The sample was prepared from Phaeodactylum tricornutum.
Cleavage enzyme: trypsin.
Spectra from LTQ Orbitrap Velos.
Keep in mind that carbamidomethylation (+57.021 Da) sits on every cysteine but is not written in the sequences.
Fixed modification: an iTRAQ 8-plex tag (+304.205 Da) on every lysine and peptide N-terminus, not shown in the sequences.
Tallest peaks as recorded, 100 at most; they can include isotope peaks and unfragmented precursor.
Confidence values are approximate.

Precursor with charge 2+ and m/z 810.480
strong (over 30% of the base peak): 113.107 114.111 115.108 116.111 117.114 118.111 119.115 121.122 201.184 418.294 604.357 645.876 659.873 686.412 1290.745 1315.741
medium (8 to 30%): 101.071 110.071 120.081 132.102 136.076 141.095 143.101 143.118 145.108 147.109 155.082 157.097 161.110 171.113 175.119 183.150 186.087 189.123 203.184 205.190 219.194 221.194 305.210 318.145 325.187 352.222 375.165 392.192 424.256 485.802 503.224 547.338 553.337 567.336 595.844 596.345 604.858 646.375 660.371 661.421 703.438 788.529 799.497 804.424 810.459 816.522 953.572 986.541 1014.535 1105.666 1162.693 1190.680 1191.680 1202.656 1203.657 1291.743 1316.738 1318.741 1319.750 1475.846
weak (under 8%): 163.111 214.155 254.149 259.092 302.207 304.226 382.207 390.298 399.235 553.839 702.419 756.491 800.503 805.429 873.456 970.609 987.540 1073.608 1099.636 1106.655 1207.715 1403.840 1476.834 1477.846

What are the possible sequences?
* IERIPGYGQLGL	99%

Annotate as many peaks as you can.
101.071 is imm(Q) | 113.107 is reporter ion | 114.111 is reporter ion | 115.108 is reporter ion | 116.111 is reporter ion | 117.114 is reporter ion | 118.111 is reporter ion | 119.115 is reporter ion | 121.122 is reporter ion | 132.102 is y1 | 136.076 is imm(Y) | 171.113 is y2-H2O | 189.123 is y2 | 302.207 is y3 | 305.210 is tag ion | 318.145 is int. PGY | 375.165 is int. PGYG | 390.298 is a1 | 399.235 is int. ERI | 418.294 is b1 | 485.802 is b6++ | 503.224 is int. PGYGQ | 547.338 is b2 | 567.336 is b7++ | 595.844 is b8++ | 596.345 is b8++ 13C | 659.873 is b9++ | 660.371 is b9++ 13C | 686.412 is b3-NH3 | 703.438 is b3 | 788.529 is a4 | 799.497 is b4-NH3 | 800.503 is b4-NH3 13C | 804.424 is y8 | 805.429 is y8 13C | 816.522 is b4 | 953.572 is b6-NH3 | 1073.608 is y10 | 1162.693 is a8 | 1190.680 is b8 | 1191.680 is b8 13C | 1202.656 is y11 | 1203.657 is y11 13C | 1290.745 is a9 | 1291.743 is a9 13C | 1318.741 is b9 | 1319.750 is b9 13C

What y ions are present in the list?
y1, y2, y3, y8, y10 and y11.

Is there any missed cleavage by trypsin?
n = 1; after R3.

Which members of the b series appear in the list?
b1, b2, b3, b4, b6, b7, b8 and b9.